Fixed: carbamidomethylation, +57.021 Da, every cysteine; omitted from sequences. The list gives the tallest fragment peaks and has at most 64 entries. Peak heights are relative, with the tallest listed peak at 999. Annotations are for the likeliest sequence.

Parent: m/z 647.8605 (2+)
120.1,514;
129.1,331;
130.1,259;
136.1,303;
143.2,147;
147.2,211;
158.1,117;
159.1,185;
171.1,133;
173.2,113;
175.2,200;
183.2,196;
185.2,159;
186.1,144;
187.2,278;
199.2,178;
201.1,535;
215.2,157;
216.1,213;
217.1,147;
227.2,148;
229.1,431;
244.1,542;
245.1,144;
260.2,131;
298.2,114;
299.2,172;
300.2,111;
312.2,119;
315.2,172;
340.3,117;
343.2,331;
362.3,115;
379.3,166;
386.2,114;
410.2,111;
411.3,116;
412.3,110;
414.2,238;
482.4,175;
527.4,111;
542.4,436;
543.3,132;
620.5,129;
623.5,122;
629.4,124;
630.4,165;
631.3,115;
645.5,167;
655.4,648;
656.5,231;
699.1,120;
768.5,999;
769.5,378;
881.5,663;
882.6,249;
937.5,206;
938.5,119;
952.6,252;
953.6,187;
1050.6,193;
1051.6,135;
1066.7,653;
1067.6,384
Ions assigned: 120.1 -> imm. F; 136.1 -> imm. Y; 158.1 -> y(1)-NH3; 175.2 -> y(1); 201.1 -> a(2); 215.2 -> y(2)-NH3; 229.1 -> b(2); 315.2 -> a(3); 343.2 -> b(3); 379.3 -> y(3); 386.2 -> a(4); 414.2 -> b(4); 527.4 -> b(5); 542.4 -> y(4); 543.3 -> y(4)+i; 623.5 -> b(6)-NH3; 655.4 -> y(5); 656.5 -> y(5)+i; 768.5 -> y(6); 769.5 -> y(6)+i; 881.5 -> y(7); 882.6 -> y(7)+i; 952.6 -> y(8); 953.6 -> y(8)+i; 1066.7 -> y(9); 1067.6 -> y(9)+i
Best hit: VENALLLYFGR, probability 99%
Formula: C61H95N15O16 | Monoisotopic mass: 1293.7081 Da | Intensity explained: 58% | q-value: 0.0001 | Source protein: Laminin subunit alpha-1 (A0A913YU16) | Location: 2907-2917 | Neutral mass: 1293.706 Da

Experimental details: In terms of species, the sample is from Exaiptasia diaphana. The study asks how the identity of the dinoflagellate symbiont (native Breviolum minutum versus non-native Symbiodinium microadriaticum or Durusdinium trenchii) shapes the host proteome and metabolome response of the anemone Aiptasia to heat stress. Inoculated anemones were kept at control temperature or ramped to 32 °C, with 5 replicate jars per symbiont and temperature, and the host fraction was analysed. Sample conditions: material: host tissue fraction (symbionts removed). The proteins had been digested by trypsin. The peptide ions were fragmented by HCD; the mass spectrometer was Orbitrap Fusion Lumos. Fragment m/z values are accurate only to about 0.5.